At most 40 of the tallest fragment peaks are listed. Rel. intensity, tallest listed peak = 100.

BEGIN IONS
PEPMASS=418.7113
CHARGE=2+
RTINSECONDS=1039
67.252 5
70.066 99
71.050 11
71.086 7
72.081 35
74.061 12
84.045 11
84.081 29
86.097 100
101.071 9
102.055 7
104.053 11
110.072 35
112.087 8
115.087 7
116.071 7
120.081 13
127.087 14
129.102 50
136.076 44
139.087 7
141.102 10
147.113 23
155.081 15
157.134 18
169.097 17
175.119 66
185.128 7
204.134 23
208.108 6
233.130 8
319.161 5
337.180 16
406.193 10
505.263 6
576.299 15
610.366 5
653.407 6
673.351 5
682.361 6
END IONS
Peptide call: YPAVSDGK
Conf.: very strong
Monoisotopic mass: 835.4076 Da
Precursor mass error: +0.6 ppm
Order not shown by the fragments: none
Assigned peaks: 70.07: Imm-P, 72.08: Imm-V, 84.08: Imm-K-NH3, 129.10: y1-H2O+, 136.08: Imm-Y, 147.11: y1+, 204.13: y2+, 233.13: a2+, 319.16: y3+, 337.18: y7++, 406.19: y4+, 505.26: y5+, 576.30: y6+, 673.35: y7+

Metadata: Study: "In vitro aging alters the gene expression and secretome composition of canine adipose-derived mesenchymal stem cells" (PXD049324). Organism of origin: Canis lupus familiaris. Sample conditions: strain: adipose-derived mesenchymal stem cells; material: secretome (conditioned culture medium); health: healthy donor; medium: serum-free DMEM low glucose, 48 h; extract: TCA/deoxycholate protein precipitation, trypsin digest. Enzymatic digestion was performed using trypsin. Instrument = Q Exactive Plus.